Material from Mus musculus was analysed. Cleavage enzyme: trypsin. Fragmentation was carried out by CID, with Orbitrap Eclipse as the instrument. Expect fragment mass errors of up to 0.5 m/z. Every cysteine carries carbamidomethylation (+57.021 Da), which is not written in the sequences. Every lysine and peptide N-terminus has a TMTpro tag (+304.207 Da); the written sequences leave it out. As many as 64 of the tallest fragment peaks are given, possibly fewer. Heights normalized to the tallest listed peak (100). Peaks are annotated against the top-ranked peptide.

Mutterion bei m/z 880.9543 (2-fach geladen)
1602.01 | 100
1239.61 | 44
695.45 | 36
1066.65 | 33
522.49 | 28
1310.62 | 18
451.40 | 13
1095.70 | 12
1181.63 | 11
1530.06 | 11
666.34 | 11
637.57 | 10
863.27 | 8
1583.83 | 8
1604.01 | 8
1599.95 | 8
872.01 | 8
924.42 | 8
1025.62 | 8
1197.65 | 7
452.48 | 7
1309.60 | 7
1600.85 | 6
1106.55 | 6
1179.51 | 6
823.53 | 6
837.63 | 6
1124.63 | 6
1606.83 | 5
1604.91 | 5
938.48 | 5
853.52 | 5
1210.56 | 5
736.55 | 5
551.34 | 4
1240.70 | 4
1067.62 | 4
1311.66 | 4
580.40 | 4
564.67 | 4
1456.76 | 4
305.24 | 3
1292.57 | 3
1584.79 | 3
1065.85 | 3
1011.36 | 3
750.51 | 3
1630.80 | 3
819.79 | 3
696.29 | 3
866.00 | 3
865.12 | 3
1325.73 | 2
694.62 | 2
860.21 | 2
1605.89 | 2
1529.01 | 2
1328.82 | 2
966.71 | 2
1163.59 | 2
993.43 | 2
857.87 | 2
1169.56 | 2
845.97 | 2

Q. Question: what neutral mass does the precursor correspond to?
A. Neutral mass = 2 × (m/z − 1.00728) = 1759.894 Da.

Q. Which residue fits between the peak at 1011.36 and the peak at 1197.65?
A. Subtraction gives 186.29, which matches the residue mass of tryptophan (W) (186.08).

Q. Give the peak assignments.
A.
- y1 +K, 451.40
- y3 +WI, 750.51
- y4 +S, 837.63
- y5 +E, 966.71
- y6 +E, 1095.70
- y8 +DD, 1325.73
- b2 +MD, 551.34
- b3 +D, 666.34
- b5 +EE, 924.42
- b6 +S, 1011.36
- b7 +W, 1197.65
- b8 +I, 1310.62
- b6-H2O, 993.43
- b7-H2O, 1179.51
- b8-H2O, 1292.57
- a7, 1169.56
- precursor-H2O^2, 872.01
- b8 isotope, 1311.66

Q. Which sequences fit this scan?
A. MDDEESWIK (prob. 0.99)

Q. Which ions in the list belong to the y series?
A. y1, y3, y4, y5, y6 and y8.